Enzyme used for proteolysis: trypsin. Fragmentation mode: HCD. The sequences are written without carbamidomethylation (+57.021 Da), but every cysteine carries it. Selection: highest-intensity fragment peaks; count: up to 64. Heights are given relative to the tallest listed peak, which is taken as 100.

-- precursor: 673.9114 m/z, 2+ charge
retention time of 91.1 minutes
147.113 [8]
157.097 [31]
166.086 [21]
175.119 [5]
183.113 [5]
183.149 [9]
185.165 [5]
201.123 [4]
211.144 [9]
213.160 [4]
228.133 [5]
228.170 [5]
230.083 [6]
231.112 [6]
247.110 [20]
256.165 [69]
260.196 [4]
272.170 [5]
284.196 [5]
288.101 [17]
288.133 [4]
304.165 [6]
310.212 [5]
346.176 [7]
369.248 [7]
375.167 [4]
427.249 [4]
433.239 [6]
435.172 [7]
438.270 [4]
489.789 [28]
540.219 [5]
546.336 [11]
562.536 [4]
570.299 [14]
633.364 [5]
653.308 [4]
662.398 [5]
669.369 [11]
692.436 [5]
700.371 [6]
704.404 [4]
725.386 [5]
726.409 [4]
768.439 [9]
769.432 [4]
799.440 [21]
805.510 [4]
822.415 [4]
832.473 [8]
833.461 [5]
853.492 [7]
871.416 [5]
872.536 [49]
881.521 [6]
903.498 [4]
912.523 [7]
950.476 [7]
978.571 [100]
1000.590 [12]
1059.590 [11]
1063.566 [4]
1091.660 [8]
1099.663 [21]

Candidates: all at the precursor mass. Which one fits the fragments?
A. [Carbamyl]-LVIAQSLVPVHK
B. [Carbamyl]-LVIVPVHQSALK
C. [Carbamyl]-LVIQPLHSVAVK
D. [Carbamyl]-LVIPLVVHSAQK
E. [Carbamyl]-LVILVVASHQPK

Candidate D. Matched fragment ions of the b and y series: 9 for A, 9 for B, 8 for C, 13 for D and 8 for E.

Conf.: very strong
Labelled peaks:
147.113,y1
157.097,b1
183.149,int IP-CO
185.165,int VI-CO
211.144,int IP
213.160,int VI
228.170,a2
256.165,b2
310.212,int VIP
369.248,b3
433.239,y4
489.789,y9^2+
546.336,y10^2+
570.299,y5
669.369,y6
768.439,y7
881.521,y8
978.571,y9
1091.660,y10